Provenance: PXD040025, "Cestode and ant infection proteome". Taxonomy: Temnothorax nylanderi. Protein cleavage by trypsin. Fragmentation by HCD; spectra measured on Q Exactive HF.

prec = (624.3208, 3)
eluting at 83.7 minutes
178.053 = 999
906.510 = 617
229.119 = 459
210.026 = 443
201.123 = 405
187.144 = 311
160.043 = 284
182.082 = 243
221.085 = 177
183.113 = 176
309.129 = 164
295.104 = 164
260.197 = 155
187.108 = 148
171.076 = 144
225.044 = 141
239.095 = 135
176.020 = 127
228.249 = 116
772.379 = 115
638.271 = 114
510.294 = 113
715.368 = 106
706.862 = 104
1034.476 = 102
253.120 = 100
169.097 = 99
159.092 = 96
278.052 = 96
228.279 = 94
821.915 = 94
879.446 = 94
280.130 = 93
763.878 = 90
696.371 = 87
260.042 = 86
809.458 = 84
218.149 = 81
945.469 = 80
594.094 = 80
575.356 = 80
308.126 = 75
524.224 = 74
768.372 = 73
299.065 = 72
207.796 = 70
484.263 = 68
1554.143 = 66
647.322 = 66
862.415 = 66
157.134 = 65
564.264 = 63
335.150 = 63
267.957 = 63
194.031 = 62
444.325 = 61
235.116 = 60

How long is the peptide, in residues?
16 residues long.

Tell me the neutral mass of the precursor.
Take the m/z, subtract 1.00728, multiply what remains by 3, and you get 1869.941 Da.

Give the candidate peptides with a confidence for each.
IDVNGNNTHPLWSYLK, 99%

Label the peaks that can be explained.
imm(W): 159.092
a(2): 201.123
b(2): 229.119
y(2): 260.197
y(4): 510.294
int PLWSY: 647.322
y(5): 696.371
y(12)-17(2+): 706.862
y(12)(2+): 715.368
y(13)-17(2+): 763.878
y(13)(2+): 772.379
y(6): 809.458
y(14)(2+): 821.915
y(15)(2+): 879.446
y(7): 906.510

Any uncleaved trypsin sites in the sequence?
None present.

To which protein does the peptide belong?
Glutathione peroxidase (LOC112458605, A0A6J1Q8U6, Temnothorax curvispinosus), residues 130 to 145; the same sequence is also encoded elsewhere (other genes: 1).